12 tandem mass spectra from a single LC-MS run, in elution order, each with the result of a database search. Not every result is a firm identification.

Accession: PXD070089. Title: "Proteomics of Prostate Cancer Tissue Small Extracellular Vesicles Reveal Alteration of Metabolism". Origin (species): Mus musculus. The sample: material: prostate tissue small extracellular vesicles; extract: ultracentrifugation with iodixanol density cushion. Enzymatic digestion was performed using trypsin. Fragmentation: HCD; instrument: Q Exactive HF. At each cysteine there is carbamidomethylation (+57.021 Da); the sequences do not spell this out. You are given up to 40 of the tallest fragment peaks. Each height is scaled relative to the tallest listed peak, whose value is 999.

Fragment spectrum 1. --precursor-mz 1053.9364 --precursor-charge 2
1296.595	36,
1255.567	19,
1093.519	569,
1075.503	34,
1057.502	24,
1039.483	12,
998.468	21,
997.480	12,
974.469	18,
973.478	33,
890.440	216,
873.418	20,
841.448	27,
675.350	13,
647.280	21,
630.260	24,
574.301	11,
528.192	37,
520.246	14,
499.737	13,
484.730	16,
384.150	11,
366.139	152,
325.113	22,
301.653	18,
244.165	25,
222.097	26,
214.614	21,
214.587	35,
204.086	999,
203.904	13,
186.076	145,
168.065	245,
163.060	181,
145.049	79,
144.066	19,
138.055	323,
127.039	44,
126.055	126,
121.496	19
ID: N[+1216.4229]TTGCLPK - 90%
Formula: C82H139N13O48S; Matched intensity: 77%; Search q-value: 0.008
Fragment assignments: y2 244.165, y5 574.301, y6 675.350, b6 647.280, b6-NH3 630.260, oxonium HexNAc fragment 138.055, oxonium HexNAc fragment 144.066, oxonium HexNAc-2H2O 168.065, oxonium HexNAc-H2O 186.076, oxonium HexNAc 204.086, oxonium HexHexNAc 366.139, oxonium Hex2HexNAc 528.192, Y0 890.440, Y1 1093.519, Y2 1296.595

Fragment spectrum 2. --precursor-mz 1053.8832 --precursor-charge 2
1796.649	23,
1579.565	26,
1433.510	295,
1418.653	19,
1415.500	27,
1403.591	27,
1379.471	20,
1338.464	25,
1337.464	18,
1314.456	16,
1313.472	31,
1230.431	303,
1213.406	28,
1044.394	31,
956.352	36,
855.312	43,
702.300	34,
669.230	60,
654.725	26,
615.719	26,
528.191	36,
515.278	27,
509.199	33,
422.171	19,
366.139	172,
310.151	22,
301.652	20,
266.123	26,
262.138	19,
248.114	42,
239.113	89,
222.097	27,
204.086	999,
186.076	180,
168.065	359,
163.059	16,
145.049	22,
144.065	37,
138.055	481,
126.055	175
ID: N[+876.3223]CTWCSCDK - 90%
Formula: C81H127N17O42S3; Matched intensity: 80%; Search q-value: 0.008
Fragment assignments: y2 262.138, y3 422.171, y4 509.199, y5 669.230, y6 855.312, y7 956.352, oxonium HexNAc fragment 138.055, oxonium HexNAc fragment 144.065, oxonium HexNAc-2H2O 168.065, oxonium HexNAc-H2O 186.076, oxonium HexNAc 204.086, oxonium HexHexNAc 366.139, oxonium Hex2HexNAc 528.191, Y0 2+ 615.719, Y0 1230.431, Y1 1433.510, Y1+Fuc 1579.565

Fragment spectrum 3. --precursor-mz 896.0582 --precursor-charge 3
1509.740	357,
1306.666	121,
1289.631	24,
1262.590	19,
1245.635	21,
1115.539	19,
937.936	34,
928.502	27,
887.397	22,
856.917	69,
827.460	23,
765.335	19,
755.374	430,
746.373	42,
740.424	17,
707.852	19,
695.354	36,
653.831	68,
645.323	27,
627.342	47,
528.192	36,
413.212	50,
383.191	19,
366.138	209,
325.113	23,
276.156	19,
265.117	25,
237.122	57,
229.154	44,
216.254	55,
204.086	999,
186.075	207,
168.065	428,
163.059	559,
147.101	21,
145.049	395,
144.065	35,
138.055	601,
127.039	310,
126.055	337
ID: TYN[+1378.4757]TSITIHEK isolated at M+1 - 90%
Formula: C109H177N17O60; Matched intensity: 66%; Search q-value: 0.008
Fragment assignments: y2 276.156, y3 413.212, y5 627.342, y6 740.424, y7 827.460, y8 928.502, b2 265.117, a2 237.122, oxonium HexNAc fragment 138.055, oxonium HexNAc fragment 144.065, oxonium HexNAc-2H2O 168.065, oxonium HexNAc-H2O 186.075, oxonium HexNAc 204.086, oxonium HexHexNAc 366.138, oxonium Hex2HexNAc 528.192, Y0 2+ 653.831, Y1 2+ 755.374, Y2 2+ 856.917, Y3 2+ 937.936, Y0 1306.666, Y1 1509.740

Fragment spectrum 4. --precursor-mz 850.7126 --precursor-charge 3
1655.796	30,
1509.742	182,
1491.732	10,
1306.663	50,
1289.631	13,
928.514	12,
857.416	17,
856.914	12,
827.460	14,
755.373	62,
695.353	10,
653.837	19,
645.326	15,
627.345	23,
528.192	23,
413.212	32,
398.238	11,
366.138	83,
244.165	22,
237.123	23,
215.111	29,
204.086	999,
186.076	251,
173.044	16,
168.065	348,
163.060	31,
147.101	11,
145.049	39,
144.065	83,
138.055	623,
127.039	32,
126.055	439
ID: TYN[+1241.4545]TSITIHEK isolated at M+2 - 90%
Formula: C105H170N18O54; Matched intensity: 81%; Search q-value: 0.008
Fragment assignments: y3 413.212, y5 627.345, y7 827.460, y8 928.514, a2 237.123, oxonium HexNAc fragment 138.055, oxonium HexNAc fragment 144.065, oxonium HexNAc-2H2O 168.065, oxonium HexNAc-H2O 186.076, oxonium HexNAc 204.086, oxonium HexHexNAc 366.138, oxonium Hex2HexNAc 528.192, Y0 2+ 653.837, Y1 2+ 755.373, Y2 2+ 856.914, Y0 1306.663, Y1 1509.742, Y1+Fuc 1655.796, Y2 2+ 13C 857.416

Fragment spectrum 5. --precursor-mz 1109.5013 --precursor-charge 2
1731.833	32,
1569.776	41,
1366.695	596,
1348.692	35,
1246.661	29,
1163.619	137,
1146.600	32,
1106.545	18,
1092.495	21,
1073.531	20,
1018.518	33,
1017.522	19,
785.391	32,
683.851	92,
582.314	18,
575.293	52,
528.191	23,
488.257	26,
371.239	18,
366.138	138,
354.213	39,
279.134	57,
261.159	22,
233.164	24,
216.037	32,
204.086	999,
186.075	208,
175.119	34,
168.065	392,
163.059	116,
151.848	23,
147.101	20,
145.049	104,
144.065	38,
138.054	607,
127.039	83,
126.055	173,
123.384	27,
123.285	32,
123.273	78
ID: IFTN[+1054.3700]ISGHFK - 90%
Formula: C95H148N16O44; Matched intensity: 77%; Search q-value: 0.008
Fragment assignments: y4 488.257, y5 575.293, b2 261.159, b9 1017.522, y7-NH3 785.391, a2 233.164, oxonium HexNAc fragment 138.054, oxonium HexNAc fragment 144.065, oxonium HexNAc-2H2O 168.065, oxonium HexNAc-H2O 186.075, oxonium HexNAc 204.086, oxonium HexHexNAc 366.138, oxonium Hex2HexNAc 528.191, Y0 2+ 582.314, Y1 2+ 683.851, Y0 1163.619, Y1 1366.695, Y2 1569.776, Y3 1731.833

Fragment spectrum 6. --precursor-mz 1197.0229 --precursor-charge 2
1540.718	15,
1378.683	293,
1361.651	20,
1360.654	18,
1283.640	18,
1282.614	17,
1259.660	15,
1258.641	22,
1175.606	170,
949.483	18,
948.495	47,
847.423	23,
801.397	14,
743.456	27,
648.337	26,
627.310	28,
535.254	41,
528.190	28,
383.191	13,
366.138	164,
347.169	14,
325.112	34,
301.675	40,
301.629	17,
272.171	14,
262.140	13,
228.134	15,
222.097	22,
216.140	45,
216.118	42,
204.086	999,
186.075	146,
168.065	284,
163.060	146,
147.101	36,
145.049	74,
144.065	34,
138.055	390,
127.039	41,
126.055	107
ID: N[+1216.4229]ITAQICIDK isolated at M+1 - 90%
Formula: C95H162N16O52S; Matched intensity: 76%; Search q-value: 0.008
Fragment assignments: y2 262.140, y4 535.254, y5 648.337, y7 847.423, y8 948.495, b2 228.134, b7 801.397, b4-NH3 383.191, oxonium HexNAc fragment 138.055, oxonium HexNAc fragment 144.065, oxonium HexNAc-2H2O 168.065, oxonium HexNAc-H2O 186.075, oxonium HexNAc 204.086, oxonium HexHexNAc 366.138, oxonium Hex2HexNAc 528.190, Y0 1175.606, Y1 1378.683

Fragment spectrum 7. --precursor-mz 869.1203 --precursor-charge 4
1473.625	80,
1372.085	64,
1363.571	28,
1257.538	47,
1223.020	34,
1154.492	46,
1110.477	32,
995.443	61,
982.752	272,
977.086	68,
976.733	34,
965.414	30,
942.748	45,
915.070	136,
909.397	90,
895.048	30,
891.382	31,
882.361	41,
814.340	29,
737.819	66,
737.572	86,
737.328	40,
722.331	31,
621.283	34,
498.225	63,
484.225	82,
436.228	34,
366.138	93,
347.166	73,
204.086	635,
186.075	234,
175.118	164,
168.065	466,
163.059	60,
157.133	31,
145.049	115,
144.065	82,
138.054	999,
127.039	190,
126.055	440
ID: ALN[+730.2644]HSEYFHQCVFDLCTHHGDR - 90%
Formula: C146H213N39O56S2; Matched intensity: 75%; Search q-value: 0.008
Fragment assignments: y1 175.118, y3 347.166, y4 484.225, y5 621.283, y6 722.331, y7 882.361, y8 995.443, y8 2+ 498.225, y9 1110.477, y10 1257.538, y14 2+ 891.382, y18 2+ 1154.492, y19 2+ 1223.020, b4 436.228, y13-NH3 2+ 814.340, a2 157.133, oxonium HexNAc fragment 138.054, oxonium HexNAc fragment 144.065, oxonium HexNAc-2H2O 168.065, oxonium HexNAc-H2O 186.075, oxonium HexNAc 204.086, oxonium HexHexNAc 366.138, Y0 3+ 915.070, Y1 3+ 982.752, Y0 2+ 1372.085, Y1 2+ 1473.625

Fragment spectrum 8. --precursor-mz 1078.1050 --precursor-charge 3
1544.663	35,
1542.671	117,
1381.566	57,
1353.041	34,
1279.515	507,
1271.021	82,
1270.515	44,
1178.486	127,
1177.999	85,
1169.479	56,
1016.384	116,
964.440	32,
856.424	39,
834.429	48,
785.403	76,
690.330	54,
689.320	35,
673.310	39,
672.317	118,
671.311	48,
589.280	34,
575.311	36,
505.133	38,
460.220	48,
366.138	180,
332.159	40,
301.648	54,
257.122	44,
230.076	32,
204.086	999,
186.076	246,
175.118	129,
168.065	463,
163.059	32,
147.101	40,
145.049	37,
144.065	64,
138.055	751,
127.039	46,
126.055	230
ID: no reliable match

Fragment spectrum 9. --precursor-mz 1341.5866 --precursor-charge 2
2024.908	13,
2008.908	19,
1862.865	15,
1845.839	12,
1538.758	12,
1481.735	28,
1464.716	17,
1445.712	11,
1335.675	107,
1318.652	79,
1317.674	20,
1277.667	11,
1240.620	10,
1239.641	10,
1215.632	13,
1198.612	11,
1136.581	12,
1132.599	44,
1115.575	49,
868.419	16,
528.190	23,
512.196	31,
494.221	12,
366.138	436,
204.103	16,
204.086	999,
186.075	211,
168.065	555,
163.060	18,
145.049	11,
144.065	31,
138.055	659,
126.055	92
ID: unknown

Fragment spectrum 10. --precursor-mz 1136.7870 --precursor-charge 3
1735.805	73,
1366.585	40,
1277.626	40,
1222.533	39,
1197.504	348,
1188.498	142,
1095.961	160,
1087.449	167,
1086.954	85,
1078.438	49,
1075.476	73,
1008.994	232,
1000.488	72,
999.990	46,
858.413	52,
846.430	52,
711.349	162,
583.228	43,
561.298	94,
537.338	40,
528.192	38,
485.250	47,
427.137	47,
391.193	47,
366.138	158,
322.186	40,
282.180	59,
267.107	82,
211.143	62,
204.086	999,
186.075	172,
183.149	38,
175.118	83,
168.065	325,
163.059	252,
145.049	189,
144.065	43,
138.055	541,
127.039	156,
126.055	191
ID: EHCGVQN[+1216.4229]GSFGCFPEYFR isolated at M+1 - 90%
Formula: C142H207N29O64S2; Matched intensity: 61%; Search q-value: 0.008
Fragment assignments: y1 175.118, y2 322.186, y3 485.250, y5 711.349, y6 858.413, y9 1222.533, y11 1366.585, b2 267.107, b3 427.137, b5 583.228, oxonium HexNAc fragment 138.055, oxonium HexNAc fragment 144.065, oxonium HexNAc-2H2O 168.065, oxonium HexNAc-H2O 186.075, oxonium HexNAc 204.086, oxonium HexHexNAc 366.138, oxonium Hex2HexNAc 528.192, Y0 2+ 1095.961, Y1 2+ 1197.504

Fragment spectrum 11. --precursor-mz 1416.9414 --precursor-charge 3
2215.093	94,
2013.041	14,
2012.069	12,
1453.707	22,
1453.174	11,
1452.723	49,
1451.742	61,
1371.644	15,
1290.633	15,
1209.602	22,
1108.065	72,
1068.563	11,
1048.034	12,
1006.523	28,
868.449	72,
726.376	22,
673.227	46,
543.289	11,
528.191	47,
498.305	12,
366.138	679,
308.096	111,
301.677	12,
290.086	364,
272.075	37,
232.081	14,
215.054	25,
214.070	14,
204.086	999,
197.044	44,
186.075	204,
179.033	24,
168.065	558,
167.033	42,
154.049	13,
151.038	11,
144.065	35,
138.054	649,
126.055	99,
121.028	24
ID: VN[+2236.7623]LSFPSAQSLPASDTHLK - 90%
Formula: C173H278N30O92; Matched intensity: 87%; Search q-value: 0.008
Fragment assignments: y4 498.305, y8 868.449, y10 1068.563, y14 1451.742, y14 2+ 726.376, b5-H2O 543.289, oxonium HexNAc fragment 138.054, oxonium HexNAc fragment 144.065, oxonium HexNAc-2H2O 168.065, oxonium HexNAc-H2O 186.075, oxonium HexNAc 204.086, oxonium NeuGc-H2O 290.086, oxonium NeuGc 308.096, oxonium HexHexNAc 366.138, oxonium Hex2HexNAc 528.191, Y0 2+ 1006.523, Y1 2+ 1108.065, Y2 2+ 1209.602, Y3 2+ 1290.633, Y4 2+ 1371.644

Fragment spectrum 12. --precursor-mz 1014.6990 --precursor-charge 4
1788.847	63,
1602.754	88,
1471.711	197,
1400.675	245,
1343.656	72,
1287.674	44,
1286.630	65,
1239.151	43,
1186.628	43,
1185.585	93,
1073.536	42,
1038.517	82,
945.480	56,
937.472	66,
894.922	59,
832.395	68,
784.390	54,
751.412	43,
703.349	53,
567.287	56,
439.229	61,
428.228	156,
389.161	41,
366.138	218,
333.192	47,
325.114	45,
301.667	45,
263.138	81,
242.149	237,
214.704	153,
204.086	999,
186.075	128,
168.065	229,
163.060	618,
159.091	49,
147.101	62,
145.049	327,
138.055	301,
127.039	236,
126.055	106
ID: unassigned